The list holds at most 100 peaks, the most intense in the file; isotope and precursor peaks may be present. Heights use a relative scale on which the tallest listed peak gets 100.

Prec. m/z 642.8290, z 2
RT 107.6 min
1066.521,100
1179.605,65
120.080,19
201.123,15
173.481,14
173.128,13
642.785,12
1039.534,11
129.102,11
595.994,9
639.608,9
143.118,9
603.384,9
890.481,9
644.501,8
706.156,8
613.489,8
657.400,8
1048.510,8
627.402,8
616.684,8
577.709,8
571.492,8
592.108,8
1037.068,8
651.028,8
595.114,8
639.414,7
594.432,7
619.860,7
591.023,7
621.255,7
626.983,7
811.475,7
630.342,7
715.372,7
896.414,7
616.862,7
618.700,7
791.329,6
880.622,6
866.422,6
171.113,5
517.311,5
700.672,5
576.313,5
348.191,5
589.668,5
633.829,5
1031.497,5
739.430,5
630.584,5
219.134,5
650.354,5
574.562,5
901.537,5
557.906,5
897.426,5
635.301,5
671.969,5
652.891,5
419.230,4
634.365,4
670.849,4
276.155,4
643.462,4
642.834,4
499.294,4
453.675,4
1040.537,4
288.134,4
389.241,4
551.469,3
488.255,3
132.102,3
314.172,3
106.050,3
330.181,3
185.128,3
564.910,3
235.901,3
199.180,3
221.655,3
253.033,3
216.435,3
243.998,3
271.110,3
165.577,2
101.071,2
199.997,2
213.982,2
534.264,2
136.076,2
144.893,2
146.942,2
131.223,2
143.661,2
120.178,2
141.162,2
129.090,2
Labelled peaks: y1 at 106.050; imm(F) at 120.080; a2 at 173.128; b2 at 201.123; y2 at 219.134; y3 at 276.155; b3-H2O at 330.181; b3 at 348.191; y4 at 389.241; b4 at 419.230; b5-H2O at 488.255; precursor-H2O^2+ at 633.829; b6 at 635.301; y6 at 650.354; y8 at 866.422; b8 at 896.414; b10-H2O at 1048.510; b10 at 1066.521; b11 at 1179.605
Interpretation: SLFASENFLGIS - very high, 99%
Modifications: none | Formula: C59H89N13O19 | Precursor error: +2.9 ppm | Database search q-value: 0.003 | Protein: Zinc finger CCCH domain-containing protein 7A (ZC3H7A, Q8IWR0) | Position in protein: 397-408 | Taxon: Homo sapiens | Observed mass: 1283.643 Da

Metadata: The sample was obtained from Homo sapiens. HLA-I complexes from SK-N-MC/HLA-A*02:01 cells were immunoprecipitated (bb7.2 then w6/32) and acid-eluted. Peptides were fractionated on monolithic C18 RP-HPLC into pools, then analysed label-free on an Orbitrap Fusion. Conditions of this sample: run type: fraction series; strain: SK-N-MC expressing HLA-A*02:01; material: cells; health: Ewing sarcoma; treatment: untreated; extract: HLA class I peptides (bb7.2 immunoprecipitation); fraction: 9. The peptides were not produced by a protease digestion step. Instrument = Orbitrap Fusion.